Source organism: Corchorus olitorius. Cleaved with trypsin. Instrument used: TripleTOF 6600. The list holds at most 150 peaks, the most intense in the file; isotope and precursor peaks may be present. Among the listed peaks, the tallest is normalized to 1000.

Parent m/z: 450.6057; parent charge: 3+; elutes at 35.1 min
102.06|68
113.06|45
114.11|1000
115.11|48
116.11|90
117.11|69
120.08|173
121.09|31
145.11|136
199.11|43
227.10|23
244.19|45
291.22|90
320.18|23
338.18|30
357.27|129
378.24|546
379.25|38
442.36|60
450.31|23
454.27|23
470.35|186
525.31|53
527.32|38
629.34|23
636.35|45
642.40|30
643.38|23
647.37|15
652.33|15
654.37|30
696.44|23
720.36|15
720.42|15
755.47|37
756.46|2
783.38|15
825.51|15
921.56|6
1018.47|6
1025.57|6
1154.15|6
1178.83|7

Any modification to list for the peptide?
Yes, the following: an iTRAQ 4-plex tag on the N-terminus and an iTRAQ 4-plex tag on K9.

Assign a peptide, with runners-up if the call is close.
(itraq4)-VLLPEEFSK(itraq4)
Certainty: strong, 95%

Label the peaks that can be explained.
291.22 y1 | 378.24 y2 | 525.31 y3 | 470.35 b3 | 696.44 b5 | 636.35 y4-18 | 120.08 imm F | 145.11 tag ion | 114.11 reporter ion | 115.11 reporter ion | 116.11 reporter ion | 117.11 reporter ion | 379.25 y2 M+1

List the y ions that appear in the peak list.
y1, y2 and y3.

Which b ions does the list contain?
b3 and b5.